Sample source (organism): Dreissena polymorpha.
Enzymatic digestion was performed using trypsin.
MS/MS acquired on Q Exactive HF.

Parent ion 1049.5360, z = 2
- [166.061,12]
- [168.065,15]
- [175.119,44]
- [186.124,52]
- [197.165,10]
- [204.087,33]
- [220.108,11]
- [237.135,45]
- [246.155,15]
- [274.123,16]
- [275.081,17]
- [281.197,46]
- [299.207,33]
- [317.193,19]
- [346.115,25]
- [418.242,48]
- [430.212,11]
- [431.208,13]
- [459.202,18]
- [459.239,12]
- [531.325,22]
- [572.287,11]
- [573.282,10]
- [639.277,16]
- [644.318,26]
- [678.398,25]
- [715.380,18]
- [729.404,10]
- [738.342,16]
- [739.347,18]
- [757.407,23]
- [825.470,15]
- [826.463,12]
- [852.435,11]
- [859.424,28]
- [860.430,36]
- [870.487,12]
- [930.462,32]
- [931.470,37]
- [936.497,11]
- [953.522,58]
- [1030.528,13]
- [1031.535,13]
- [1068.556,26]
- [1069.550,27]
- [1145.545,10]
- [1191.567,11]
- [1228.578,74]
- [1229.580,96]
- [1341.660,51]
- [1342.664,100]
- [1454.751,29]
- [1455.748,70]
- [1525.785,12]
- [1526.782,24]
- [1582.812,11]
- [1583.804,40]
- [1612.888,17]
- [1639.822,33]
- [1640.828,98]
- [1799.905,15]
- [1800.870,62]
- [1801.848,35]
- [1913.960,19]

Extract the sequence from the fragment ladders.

The precursor at m/z 1049.5360 with charge 2+ has a neutral mass of 2097.057 Da.

Series: y; read from: C-terminus; start: water plus a proton (19.018):
y1 175.119: +156.101 = R
y2 246.155: +71.036 = A
y3 317.193: +71.038 = A
y4 418.242: +101.049 = T
y5 531.325: +113.083 = L/I
y6 678.398: +147.073 = F
y7 825.470: +147.072 = F
y8 953.522: +128.052 = Q
y9 1068.556: +115.034 = D
y10 1228.578: +160.022 = C(+57.02)
y11 1341.660: +113.082 = L/I
y12 1454.751: +113.091 = L/I
y13 1525.785: +71.034 = A
y14 1582.812: +57.027 = G
y15 1639.822: +57.010 = G
Gap from the last y ion to MH+: 458.24 = a gap that this step does not resolve

b series, N-terminal residue first, counted from a proton (1.007):
b2 186.124: +185.117 = a gap that may be G + K (this step gives no order)
b3 299.207: +113.083 = L/I
b4 459.239: +160.032 = C(+57.02)
b ion 573.282: +114.043 = perhaps N, or G + G
b ion 644.318: +71.036 = A
b ion 757.407: +113.089 = L/I
b ion 870.487: +113.080 = L/I
b ion 1030.528: +160.041 = C(+57.02)
b ion 1145.545: +115.017 = D

The steps fix [gap 185.117]LC[Carbamidomethyl]GGALLC[Carbamidomethyl]DQFFLTAAR, where a mass stands for residues that they leave open. Read L as L or I.

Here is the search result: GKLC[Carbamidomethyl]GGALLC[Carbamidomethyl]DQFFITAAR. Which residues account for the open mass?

GK weighs 185.116, for the gap of 185.117.
Its calculated mass is 2097.050 Da, and the precursor gives 2097.057.

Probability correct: 99%
Peak identities: 175.119 [y1], 186.124 [b2], 246.155 [y2], 275.081 [internal-C[Carbamidomethyl]GG], 281.197 [b3-H2O], 299.207 [b3], 317.193 [y3], 418.242 [y4], 459.239 [b4], 531.325 [y5], 573.282 [b6], 644.318 [b7], 678.398 [y6], 729.404 [a8], 757.407 [b8], 825.470 [y7], 870.487 [b9], 936.497 [y8-NH3], 953.522 [y8], 1030.528 [b10], 1031.535 [b10 isotope], 1068.556 [y9], 1069.550 [y9 isotope], 1145.545 [b11], 1228.578 [y10], 1229.580 [y10 isotope], 1341.660 [y11], 1454.751 [y12], 1525.785 [y13], 1582.812 [y14], 1639.822 [y15]